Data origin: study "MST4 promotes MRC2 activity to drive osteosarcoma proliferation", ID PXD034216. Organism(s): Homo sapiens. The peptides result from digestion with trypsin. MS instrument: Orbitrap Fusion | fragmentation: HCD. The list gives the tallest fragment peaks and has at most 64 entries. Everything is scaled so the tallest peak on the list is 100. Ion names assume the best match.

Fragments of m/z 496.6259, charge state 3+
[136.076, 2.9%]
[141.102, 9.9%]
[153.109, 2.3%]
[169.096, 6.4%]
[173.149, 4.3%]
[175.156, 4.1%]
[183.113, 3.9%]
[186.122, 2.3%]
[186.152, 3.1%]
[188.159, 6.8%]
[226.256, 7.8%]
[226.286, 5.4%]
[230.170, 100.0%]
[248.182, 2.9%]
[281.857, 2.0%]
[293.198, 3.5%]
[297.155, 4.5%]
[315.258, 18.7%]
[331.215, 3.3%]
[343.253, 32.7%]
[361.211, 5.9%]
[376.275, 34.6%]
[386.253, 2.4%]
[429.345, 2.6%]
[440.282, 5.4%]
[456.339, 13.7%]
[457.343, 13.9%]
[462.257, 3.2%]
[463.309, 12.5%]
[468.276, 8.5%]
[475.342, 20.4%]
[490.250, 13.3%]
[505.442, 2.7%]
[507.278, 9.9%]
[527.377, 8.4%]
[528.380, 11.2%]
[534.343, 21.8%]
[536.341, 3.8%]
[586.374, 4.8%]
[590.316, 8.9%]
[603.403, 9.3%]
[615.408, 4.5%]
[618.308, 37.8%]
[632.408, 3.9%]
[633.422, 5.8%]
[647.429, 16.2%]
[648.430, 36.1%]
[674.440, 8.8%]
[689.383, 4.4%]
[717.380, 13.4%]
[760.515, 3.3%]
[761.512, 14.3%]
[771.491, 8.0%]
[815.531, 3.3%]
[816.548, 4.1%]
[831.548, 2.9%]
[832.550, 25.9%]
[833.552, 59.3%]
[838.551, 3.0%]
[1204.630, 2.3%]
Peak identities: 376.28 y1 +K(+229.16) | 475.34 y2 +V | 603.40 y3 +Q | 674.44 y4 +A | 771.49 y5 +P | 386.25 y5^2 | 361.21 b1 +(+229.16)-M | 490.25 b2 +E | 618.31 b3 +Q | 717.38 b4 +V | 586.37 y3-NH3 | 462.26 a2 | 590.32 a3 | 689.38 a4 | 297.16 internal PAQ | 230.17 intact tag
Candidate: (+229.16)-MEQVPAQVK(+229.16)
Posterior probability: 99%
Mods: a TMT 6/10/11-plex tag on the N-terminus and a TMT 6/10/11-plex tag on K9
Molecular formula: C60[13C]8H116N14[15N]2O18S
Error: -1.7 ppm
Explained intensity: 40%
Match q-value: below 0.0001
Precursor neutral mass: 1486.856 Da
Residues whose order the peaks leave open: none